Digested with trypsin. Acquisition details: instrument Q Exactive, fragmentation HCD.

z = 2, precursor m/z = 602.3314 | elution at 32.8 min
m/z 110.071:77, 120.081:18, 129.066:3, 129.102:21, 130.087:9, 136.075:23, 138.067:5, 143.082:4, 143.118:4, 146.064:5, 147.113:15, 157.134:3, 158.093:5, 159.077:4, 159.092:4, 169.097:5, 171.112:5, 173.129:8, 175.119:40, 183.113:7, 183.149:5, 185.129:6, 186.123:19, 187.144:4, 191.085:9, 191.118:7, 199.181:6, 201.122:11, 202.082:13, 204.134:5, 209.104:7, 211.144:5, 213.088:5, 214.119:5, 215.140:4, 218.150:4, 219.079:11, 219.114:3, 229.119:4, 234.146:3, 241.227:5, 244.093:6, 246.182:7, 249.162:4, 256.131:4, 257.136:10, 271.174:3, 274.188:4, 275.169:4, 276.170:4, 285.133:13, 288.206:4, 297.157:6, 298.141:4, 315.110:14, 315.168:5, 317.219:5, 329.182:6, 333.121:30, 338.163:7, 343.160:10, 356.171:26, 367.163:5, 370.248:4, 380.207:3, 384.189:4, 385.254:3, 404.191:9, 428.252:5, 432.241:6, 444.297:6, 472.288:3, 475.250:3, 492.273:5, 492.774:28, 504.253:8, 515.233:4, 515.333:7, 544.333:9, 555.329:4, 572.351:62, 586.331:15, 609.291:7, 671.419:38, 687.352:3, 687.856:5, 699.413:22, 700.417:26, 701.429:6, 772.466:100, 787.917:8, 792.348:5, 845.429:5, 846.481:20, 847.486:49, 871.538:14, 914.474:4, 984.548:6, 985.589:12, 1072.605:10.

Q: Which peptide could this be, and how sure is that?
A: MSNVTVGAGLVR, 0.99

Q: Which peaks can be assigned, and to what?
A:
y1-NH3 158.09
y1 175.12
a2 191.09
b2 219.08
y2 274.19
int NVT-H2O 297.16
b3-H2O 315.11
int NVT 315.17
int TVGA 329.18
b3 333.12
y3-NH3 370.25
y4 444.30
b5-H2O 515.23
y5 515.33
y6-NH3 555.33
y6 572.35
y7 671.42
y8 772.47
y9 871.54
y10 985.59
y11 1072.61